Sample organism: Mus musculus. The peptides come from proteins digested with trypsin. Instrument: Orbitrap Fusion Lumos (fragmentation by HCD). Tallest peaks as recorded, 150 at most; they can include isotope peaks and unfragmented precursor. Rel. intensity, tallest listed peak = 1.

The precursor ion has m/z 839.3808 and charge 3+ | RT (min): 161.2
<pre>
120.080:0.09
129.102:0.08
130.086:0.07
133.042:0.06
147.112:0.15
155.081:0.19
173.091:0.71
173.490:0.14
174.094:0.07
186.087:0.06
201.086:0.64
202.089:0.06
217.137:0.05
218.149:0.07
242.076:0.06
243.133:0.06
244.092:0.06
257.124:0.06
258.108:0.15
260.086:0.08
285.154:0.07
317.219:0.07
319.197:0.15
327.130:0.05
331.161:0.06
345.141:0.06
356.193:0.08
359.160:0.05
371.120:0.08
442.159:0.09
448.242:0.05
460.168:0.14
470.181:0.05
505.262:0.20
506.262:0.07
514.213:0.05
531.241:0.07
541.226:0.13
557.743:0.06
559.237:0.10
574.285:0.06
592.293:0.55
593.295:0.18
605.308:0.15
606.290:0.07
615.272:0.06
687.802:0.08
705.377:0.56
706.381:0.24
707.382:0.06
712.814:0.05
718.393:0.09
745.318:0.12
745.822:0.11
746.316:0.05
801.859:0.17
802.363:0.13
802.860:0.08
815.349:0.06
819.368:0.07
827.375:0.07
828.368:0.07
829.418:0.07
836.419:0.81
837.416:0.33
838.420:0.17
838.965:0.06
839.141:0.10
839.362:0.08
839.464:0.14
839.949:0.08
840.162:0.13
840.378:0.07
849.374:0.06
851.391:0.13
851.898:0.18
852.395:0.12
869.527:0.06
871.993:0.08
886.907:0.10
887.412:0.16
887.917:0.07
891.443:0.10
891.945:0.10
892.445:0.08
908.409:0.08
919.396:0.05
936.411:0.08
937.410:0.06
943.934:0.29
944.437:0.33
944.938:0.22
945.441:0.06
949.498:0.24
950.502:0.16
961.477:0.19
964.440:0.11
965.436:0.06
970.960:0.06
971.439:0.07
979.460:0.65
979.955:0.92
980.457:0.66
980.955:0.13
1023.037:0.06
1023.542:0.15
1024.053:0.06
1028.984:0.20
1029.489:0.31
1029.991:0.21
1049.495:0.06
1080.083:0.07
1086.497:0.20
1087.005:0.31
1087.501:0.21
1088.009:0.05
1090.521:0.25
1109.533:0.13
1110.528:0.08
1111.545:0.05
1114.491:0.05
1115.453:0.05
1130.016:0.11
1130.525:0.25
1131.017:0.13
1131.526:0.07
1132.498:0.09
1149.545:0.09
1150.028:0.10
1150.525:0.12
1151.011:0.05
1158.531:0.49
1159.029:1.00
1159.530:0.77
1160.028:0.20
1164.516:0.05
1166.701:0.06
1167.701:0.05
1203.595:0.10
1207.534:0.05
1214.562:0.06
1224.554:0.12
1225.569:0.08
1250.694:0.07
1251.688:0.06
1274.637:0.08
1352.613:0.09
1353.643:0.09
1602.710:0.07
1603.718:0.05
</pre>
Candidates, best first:
1) AEGSDVANAVLDGADC(+57.02)IMLSGETAK and a sodium ion in place of a proton (+21.982 Da), position not fixed by the fragments 0.90
Neutral mass: 2515.121 Da
Matched peaks: 147.112 = y1 | 218.149 = y2 | 319.197 = y3 | 448.242 = y4 | 505.262 = y5 | 592.293 = y6 | 705.377 = y7 | 836.419 = y8 | 949.498 = y9 | 1109.533 = y10 | 1224.554 = y11 | 1352.613 = y13 | 745.318 = y14++ | 1602.710 = y15 | 801.859 = y15++ | 851.391 = y16++ | 886.907 = y17++ | 943.934 = y18++ | 979.460 = y19++ | 1028.984 = y20++ | 1086.497 = y21++ | 1130.016 = y22++ | 1158.531 = y23++ | 201.086 = b2 | 258.108 = b3 | 345.141 = b4 | 460.168 = b5 | 559.237 = b6 | 815.349 = b9 | 1164.516 = b12 | 129.102 = y1-H2O | 130.086 = y1-NH3 | 574.285 = y6-H2O | 1207.534 = y11-NH3 | 1150.028 = y23-NH3++ | 327.130 = b4-H2O | 442.159 = b5-H2O | 541.226 = b6-H2O | 173.091 = a2 | 531.241 = a6 | 186.087 = int(AN) | 242.076 = int(GSD-H2O) | 244.092 = int(GAD) | 257.124 = int(ANA) | 260.086 = int(GSD) | 285.154 = int(VAN) | 356.193 = int(VANA) | 133.042 = imm C(cam) | 174.094 = a2 13C | 202.089 = b2 13C | 506.262 = y5 13C | 593.295 = y6 13C | 706.381 = y7 13C | 707.382 = y7 13C2 | 745.822 = y14++ 13C | 802.363 = y15++ 13C | 802.860 = y15++ 13C2 | 837.416 = y8 13C | 838.420 = y8 13C2 | 851.898 = y16++ 13C | 852.395 = y16++ 13C2 | 887.412 = y17++ 13C | 887.917 = y17++ 13C2 | 944.437 = y18++ 13C | 944.938 = y18++ 13C2 | 945.441 = y18++ 13C3 | 950.502 = y9 13C | 979.955 = y19++ 13C | 980.457 = y19++ 13C2 | 980.955 = y19++ 13C3 | 1029.489 = y20++ 13C | 1029.991 = y20++ 13C2 | 1087.005 = y21++ 13C | 1087.501 = y21++ 13C2 | 1088.009 = y21++ 13C3 | 1110.528 = y10 13C | 1130.525 = y22++ 13C | 1131.017 = y22++ 13C2 | 1131.526 = y22++ 13C3 | 1150.525 = y23-NH3++ 13C | 1159.029 = y23++ 13C | 1159.530 = y23++ 13C2 | 1160.028 = y23++ 13C3 | 1603.718 = y15 13C